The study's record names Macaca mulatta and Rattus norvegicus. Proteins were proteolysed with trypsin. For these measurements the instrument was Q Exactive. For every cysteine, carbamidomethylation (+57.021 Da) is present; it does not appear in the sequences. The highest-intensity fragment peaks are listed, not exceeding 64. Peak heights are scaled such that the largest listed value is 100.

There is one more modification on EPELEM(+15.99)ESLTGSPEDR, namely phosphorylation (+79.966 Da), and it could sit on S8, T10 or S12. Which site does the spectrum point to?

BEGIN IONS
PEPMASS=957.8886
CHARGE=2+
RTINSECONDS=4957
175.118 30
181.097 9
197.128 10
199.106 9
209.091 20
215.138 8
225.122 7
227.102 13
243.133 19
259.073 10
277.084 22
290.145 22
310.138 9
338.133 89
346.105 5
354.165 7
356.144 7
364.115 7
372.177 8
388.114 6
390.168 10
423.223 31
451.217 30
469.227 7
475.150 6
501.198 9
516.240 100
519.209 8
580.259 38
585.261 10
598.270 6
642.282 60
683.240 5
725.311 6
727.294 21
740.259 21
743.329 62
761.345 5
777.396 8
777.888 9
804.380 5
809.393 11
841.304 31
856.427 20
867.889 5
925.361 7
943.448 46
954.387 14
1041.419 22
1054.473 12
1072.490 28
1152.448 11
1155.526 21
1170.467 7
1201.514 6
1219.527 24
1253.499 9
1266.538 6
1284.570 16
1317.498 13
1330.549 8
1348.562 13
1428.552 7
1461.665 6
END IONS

The assignment to S12 agrees with y5 at 683.240 and y6 at 740.259, while the assignment to T10 does not. The modification must be on S12, not on S8, to fit y6 at 740.259, y7 at 841.304 and y8 at 954.387. It sits on S12: EPELEM(+15.99)ESLTGS(+79.97)PEDR.

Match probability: 0.99
Identified fragments: 175.118 (y1) | 290.145 (y2) | 516.240 (y4) | 683.240 (y5) | 740.259 (y6) | 841.304 (y7) | 954.387 (y8) | 1041.419 (y9) | 1170.467 (y10) | 1317.498 (y11) | 227.102 (b2) | 356.144 (b3) | 469.227 (b4) | 598.270 (b5) | 585.261 (y5-H3PO4) | 642.282 (y6-H3PO4) | 743.329 (y7-H3PO4) | 943.448 (y9-H3PO4) | 1072.490 (y10-H3PO4) | 1152.448 (y10-H2O) | 1219.527 (y11-H3PO4) | 1253.499 (y11-CH4SO) | 1348.562 (y12-H3PO4) | 209.091 (b2-H2O) | 338.133 (b3-H2O) | 451.217 (b4-H2O) | 580.259 (b5-H2O) | 727.294 (b6-H2O) | 199.106 (a2) | 197.128 (LT-H2O internal) | 215.138 (LT internal) | 225.122 (EL-H2O internal) | 243.133 (EL internal) | 259.073 (EM(+15.99)-H2O internal) | 277.084 (EM(+15.99) internal) | 346.105 (M(+15.99)ES-H2O internal) | 354.165 (ELE-H2O internal) | 364.115 (M(+15.99)ES internal) | 372.177 (ELE internal) | 390.168 (LEM(+15.99) internal) | 519.209 (ELEM(+15.99) internal)